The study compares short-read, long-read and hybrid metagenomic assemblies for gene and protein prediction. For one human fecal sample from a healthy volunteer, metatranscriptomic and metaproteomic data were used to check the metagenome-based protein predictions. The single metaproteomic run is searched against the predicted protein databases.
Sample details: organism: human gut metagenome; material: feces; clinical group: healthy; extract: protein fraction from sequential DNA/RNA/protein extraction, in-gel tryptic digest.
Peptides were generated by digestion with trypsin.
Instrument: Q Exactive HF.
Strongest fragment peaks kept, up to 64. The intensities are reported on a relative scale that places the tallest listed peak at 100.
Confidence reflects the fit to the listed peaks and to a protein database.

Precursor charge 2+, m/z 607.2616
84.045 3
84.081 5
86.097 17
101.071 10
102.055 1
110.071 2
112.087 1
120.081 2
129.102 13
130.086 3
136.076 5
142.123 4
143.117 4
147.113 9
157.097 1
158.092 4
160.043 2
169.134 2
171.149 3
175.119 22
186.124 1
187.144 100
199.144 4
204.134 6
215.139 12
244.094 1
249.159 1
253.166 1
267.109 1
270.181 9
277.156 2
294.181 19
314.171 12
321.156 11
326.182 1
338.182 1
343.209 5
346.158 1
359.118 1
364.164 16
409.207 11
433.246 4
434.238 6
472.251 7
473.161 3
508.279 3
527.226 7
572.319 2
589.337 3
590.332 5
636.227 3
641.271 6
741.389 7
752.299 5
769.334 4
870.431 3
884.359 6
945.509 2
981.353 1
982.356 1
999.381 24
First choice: TIDDQNYC(+57.02)GK - confident, 99%
Modified residues: carbamidomethylation on C8; Formula: C49H76N14O20S; Calculated monoisotopic mass: 1212.5081 Da; Backbone bonds with an ion: 8 of 9; Measured neutral mass: 1212.509 Da; Residues whose order the peaks leave open: T1-I2
What each peak is:
ion	m/z
immonium Q-NH3	84.045
immonium K-NH3	84.081
immonium L/I	86.097
immonium Q	101.071
y1-H2O	129.102
y1-NH3	130.086
immonium Y	136.076
y1	147.113
y2-H2O	186.124
a2	187.144
y2	204.134
b2	215.139
internal-DQ	244.094
internal-DDQ	359.118
y3	364.164
internal-DDQN	473.161
y4	527.226
y5	641.271
y6-NH3	752.299
y6	769.334
y7	884.359
y8-NH3	982.356
y8	999.381